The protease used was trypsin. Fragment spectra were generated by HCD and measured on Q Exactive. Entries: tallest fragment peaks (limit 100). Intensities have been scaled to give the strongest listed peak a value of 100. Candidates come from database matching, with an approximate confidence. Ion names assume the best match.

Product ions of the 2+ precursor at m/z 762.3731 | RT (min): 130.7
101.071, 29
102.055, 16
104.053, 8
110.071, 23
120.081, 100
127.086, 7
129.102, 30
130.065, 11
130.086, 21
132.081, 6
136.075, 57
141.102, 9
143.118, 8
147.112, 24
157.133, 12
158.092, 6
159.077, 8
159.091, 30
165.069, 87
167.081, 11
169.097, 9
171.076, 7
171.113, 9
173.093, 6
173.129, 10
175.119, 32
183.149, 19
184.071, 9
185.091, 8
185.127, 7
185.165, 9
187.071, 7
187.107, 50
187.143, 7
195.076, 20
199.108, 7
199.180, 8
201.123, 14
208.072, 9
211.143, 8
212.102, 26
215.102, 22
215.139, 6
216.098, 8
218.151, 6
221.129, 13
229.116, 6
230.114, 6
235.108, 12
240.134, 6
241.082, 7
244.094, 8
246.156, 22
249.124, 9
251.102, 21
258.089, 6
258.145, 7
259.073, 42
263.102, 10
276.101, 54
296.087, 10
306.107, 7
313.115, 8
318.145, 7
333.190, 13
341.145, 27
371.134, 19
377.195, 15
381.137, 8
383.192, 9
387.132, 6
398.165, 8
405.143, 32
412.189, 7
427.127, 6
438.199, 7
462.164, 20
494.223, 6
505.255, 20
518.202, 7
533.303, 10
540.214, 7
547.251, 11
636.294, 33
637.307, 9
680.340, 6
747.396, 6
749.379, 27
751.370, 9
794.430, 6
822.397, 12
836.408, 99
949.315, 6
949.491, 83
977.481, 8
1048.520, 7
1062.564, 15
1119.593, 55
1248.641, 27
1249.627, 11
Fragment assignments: y1 +R (175.119), y2 +A (246.156), y3 +M (377.195), y4 +Q (505.255), y5 +M (636.294), y6 +L (749.379), y7 +S (836.408), y8 +L (949.491), y9 +L (1062.564), y10 +G (1119.593), y11 +E (1248.641), b2 +M[Oxidation]Q (276.101), b3 +E (405.143), b4 +G (462.164), y1-NH3 (158.092), y12-NH3²⁺ (680.340), b2-CH4SO (212.102), b2-H2O (258.089), b2-NH3 (259.073), b3-CH4SO (341.145), b3-H2O (387.132), b4-CH4SO (398.165), immonium Q (101.071), immonium E (102.055), immonium M (104.053)
Best match: M[Oxidation]QEGLLSLMQMAR
Probability correct: 99%
Modifications: oxidation on M1
Theoretical neutral mass: 1522.7306 Da
Error: +0.7 ppm
Cleavages seen: 11 of 12
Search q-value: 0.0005
Residues whose order the peaks leave open: M1-Q2